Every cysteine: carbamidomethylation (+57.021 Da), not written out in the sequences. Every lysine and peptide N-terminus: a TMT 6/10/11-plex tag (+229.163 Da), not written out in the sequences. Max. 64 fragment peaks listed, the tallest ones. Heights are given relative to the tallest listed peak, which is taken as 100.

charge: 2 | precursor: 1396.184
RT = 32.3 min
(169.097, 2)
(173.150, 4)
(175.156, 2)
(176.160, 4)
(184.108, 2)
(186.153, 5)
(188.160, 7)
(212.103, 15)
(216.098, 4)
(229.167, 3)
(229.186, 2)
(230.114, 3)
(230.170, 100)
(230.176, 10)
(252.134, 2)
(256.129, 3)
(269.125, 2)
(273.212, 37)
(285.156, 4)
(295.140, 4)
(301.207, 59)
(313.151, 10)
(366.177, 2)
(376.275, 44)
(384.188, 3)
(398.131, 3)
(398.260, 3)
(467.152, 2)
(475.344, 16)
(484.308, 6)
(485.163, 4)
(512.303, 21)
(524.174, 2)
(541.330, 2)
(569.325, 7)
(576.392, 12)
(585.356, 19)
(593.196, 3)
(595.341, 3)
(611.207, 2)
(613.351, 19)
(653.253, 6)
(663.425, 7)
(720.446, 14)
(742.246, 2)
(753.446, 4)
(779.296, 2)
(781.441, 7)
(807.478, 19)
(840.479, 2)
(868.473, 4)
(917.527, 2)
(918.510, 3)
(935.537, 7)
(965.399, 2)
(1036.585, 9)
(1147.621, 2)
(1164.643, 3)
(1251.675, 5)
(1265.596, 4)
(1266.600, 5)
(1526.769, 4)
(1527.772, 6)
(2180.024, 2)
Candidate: APNTPASGAN(-nh3)GDGSMSQTQSGSTVK, probability 70%
Annotated peaks: 376.275 (y1); 475.344 (y2); 576.392 (y3); 663.425 (y4); 720.446 (y5); 807.478 (y6); 935.537 (y7); 1036.585 (y8); 1164.643 (y9); 1251.675 (y10); 1526.769 (y13); 301.207 (b1); 398.260 (b2); 512.303 (b3); 613.351 (b4); 781.441 (b6); 868.473 (b7); 1265.596 (b12); 917.527 (y7-H2O); 918.510 (y7-NH3); 1147.621 (y9-NH3); 595.341 (b4-H2O); 273.212 (a1); 484.308 (a3); 585.356 (a4); 753.446 (a6); 840.479 (a7); 169.097 (internal-PA); 184.108 (internal-PN-CO); 212.103 (internal-PN); 216.098 (internal-NT); 230.114 (internal-QT); 256.129 (internal-PAS); 295.140 (internal-PNT-H2O); 313.151 (internal-PNT); 384.188 (internal-NTPA); 230.170 (intact tag); 1266.600 (b12 13C); 1527.772 (y13 13C)

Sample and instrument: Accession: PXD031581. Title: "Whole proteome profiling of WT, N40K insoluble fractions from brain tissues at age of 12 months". The analysed material came from Mus musculus. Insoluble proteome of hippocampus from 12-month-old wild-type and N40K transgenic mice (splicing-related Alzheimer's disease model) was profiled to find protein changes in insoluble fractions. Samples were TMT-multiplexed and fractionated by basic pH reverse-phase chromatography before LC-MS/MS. Sample details: run type: fraction series; material: hippocampus; time: 12 months of age; extract: RIPA-insoluble fraction (8 M urea, 2% SDS); tmt mix: wild type and N40K transgenic; fraction: 36. Enzymatic digestion was performed using trypsin. Acquisition details: instrument Q Exactive HF, fragmentation HCD.